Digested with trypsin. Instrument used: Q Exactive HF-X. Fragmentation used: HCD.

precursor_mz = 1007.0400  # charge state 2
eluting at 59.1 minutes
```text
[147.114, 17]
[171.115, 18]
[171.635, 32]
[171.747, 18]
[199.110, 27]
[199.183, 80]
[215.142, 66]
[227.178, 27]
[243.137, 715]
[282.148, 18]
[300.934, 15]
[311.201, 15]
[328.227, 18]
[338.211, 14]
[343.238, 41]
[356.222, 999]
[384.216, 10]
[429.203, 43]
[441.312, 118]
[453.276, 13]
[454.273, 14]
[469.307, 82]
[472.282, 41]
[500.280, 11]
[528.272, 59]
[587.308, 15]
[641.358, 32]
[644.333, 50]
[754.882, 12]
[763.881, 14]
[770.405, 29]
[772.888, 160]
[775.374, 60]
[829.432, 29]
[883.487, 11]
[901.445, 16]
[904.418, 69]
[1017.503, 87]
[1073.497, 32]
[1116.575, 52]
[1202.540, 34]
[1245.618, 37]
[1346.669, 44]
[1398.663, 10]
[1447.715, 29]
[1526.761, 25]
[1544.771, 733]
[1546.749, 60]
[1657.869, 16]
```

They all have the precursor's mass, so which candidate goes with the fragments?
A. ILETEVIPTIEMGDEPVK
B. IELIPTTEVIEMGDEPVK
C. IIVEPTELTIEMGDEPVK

Chosen: B (IELIPTTEVIEMGDEPVK). Matched fragment ions of the b and y series: 11 for A, 18 for B and 9 for C.

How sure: 99%
What each peak is: b3 356.222; y14 1544.771; b2 243.137; y14++ 772.888; a4 441.312; y9 1017.503; b4 469.307; internal-LI-CO 199.183; y8 904.418; a2 215.142; y7 775.374; internal-PTTEV 528.272; y10 1116.575; y6 644.333; y12 1346.669; internal-PTTE 429.203; y3 343.238; y4 472.282; y11 1245.618; internal-PTTEVI 641.358; y13 1447.715; y15++ 829.432; internal-PT 199.110; internal-LI 227.178; y14-H2O 1526.761; a3 328.227; internal-PT-CO 171.115; y1 147.114; y15 1657.869; y5 587.308; y4-H2O 454.273; y14-H2O++ 763.881; b3-H2O 338.211; internal-ELIP 453.276